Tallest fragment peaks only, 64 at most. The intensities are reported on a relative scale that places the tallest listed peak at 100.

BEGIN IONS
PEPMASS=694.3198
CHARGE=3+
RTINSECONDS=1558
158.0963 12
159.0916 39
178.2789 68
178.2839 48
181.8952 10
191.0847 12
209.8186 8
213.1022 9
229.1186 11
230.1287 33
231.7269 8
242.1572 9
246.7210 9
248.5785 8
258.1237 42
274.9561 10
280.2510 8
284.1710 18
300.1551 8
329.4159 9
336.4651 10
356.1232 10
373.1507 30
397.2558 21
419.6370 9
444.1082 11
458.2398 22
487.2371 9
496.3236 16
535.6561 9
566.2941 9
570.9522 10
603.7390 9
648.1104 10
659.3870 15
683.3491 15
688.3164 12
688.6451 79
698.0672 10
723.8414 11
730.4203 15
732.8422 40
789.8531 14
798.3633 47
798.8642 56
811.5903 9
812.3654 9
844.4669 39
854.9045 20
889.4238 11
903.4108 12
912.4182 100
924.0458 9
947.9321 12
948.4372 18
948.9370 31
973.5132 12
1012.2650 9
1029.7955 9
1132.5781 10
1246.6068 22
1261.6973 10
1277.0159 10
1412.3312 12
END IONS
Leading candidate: WADIMSMDGTENAYVLHK, 99%
Mods: none
Mass error: -0.9 ppm
Share of listed intensity explained: 63%
Protein: Succinate dehydrogenase flavoprotein subunit (sdhA, P08065)
Organism: Bacillus subtilis
Measured neutral mass: 2079.938 Da
Labelled peaks: {"y_2": 284.1710, "y_3": 397.2558, "y_4": 496.3236, "y_5": 659.3870, "y_6": 730.4203, "y_7": 844.4669, "y_8": 973.5132, "y_10(2+)": 566.2941, "y_11": 1246.6068, "y_13(2+)": 732.8422, "y_14(2+)": 798.3633, "y_15(2+)": 854.9045, "y_16(2+)": 912.4182, "y_17(2+)": 947.9321, "b_2": 258.1237, "b_3": 373.1507, "y_13-18(2+)": 723.8414, "y_14-17(2+)": 789.8531, "y_16-18(2+)": 903.4108, "a_2": 230.1287, "parent-18(3+)": 688.3164, "parent-17(3+)": 688.6451, "int(DI)": 229.1186, "int(ADI)": 300.1551, "imm W": 159.0916, "y_14(2+) iso1": 798.8642, "y_17(2+) iso1": 948.4372, "y_17(2+) iso2": 948.9370}

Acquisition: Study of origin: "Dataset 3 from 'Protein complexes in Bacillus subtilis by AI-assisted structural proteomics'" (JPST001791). Organism of origin: Bacillus subtilis subsp. subtilis str. 168. In-cell crosslinking mass spectrometry with the cleavable crosslinker DSSO was used to map protein-protein interactions in Bacillus subtilis. For this dataset the soluble proteome of crosslinked cells was separated by protein size exclusion chromatography into pools, each digested, with crosslinked peptides enriched and fractionated by cation exchange and peptide size exclusion chromatography before LC-MS; results were used to validate AlphaFold-Multimer models. The protein sample was treated with trypsin for digestion. Note that the instrument was Orbitrap Fusion Lumos.